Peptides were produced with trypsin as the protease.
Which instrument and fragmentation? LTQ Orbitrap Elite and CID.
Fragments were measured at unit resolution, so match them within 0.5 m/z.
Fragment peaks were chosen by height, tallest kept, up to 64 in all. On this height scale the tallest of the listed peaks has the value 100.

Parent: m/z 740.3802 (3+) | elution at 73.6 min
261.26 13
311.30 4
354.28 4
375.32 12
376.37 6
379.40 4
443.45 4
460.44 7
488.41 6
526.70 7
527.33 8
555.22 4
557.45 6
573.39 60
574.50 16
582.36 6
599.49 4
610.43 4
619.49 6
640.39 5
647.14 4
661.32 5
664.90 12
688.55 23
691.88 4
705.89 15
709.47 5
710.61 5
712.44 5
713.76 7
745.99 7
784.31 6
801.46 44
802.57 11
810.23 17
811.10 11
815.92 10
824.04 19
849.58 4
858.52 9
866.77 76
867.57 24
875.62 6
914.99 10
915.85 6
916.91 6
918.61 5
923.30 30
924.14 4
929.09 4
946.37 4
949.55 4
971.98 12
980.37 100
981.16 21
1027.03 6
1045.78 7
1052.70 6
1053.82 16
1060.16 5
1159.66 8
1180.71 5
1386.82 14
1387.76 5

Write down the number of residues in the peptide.
It contains 18 residues.

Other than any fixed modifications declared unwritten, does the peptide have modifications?
Affirmative: oxidation on M2.

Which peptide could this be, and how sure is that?
IM[Oxidation]NLLQYFQHNLDPTISR
Conf.: secure

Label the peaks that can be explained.
573.39 = y5 | 688.55 = y6 | 801.46 = y7 | 1052.70 = y9 | 1180.71 = y10 | 745.99 = y12²⁺ | 810.23 = y13²⁺ | 866.77 = y14²⁺ | 980.37 = y16²⁺ | 1053.82 = y17²⁺ | 261.26 = b2 | 488.41 = b4 | 824.04 = b13²⁺ | 712.44 = b6-NH3 | 375.32 = y3 or b3 | 923.30 = y15²⁺ or b15²⁺ | 574.50 = y5 M+1 | 802.57 = y7 M+1